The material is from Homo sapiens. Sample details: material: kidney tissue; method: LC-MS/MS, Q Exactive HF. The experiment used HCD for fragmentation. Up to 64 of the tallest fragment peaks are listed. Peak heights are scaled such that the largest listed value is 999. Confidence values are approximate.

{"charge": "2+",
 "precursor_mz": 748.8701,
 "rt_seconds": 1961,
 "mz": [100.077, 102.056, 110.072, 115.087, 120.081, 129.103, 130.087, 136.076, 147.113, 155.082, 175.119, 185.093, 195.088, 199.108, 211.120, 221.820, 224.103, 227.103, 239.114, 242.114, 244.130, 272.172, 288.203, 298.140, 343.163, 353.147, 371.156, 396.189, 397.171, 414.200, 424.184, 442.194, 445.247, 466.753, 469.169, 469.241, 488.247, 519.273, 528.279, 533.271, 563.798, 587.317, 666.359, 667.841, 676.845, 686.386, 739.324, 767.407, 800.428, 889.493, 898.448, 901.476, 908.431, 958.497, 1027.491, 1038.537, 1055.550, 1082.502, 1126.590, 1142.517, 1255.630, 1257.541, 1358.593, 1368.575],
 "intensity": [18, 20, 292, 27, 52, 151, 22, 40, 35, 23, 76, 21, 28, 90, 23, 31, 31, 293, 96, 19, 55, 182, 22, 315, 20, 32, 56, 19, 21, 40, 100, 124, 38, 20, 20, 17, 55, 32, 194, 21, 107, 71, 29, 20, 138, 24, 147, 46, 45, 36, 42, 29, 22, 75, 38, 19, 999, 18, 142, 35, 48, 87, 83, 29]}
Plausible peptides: {"GSPEAPGTNVVSEPR": "near certain"}
Modified residues: none
Formula: C62H101N19O24
Calculated monoisotopic mass: 1495.7267 Da
Explained intensity: 67%
Protein's organism: Homo sapiens
Measured neutral mass: 1495.726 Da
Stretches of unproven order: G1-S2, S12-E13
Identified fragments: 102.06 = E immonium, 155.08 = internal-PG, 175.12 = y1, 185.09 = internal-SP, 199.11 = internal-PE-CO, 224.10 = b3-H2O, 227.10 = internal-PE, 242.11 = b3, 272.17 = y2, 298.14 = internal-PEA, 343.16 = a4, 353.15 = b4-H2O, 371.16 = b4, 414.20 = a5, 424.18 = b5-H2O, 442.19 = b5, 469.24 = internal-PGTNV, 488.25 = y4, 519.27 = y10-H2O++, 528.28 = y10++, 563.80 = y11++, 587.32 = y5, 667.84 = y13-H2O++, 676.85 = y13++, 686.39 = y6, 800.43 = y7, 901.48 = y8, 958.50 = y9, 1055.55 = y10, 1126.59 = y11, 1255.63 = y12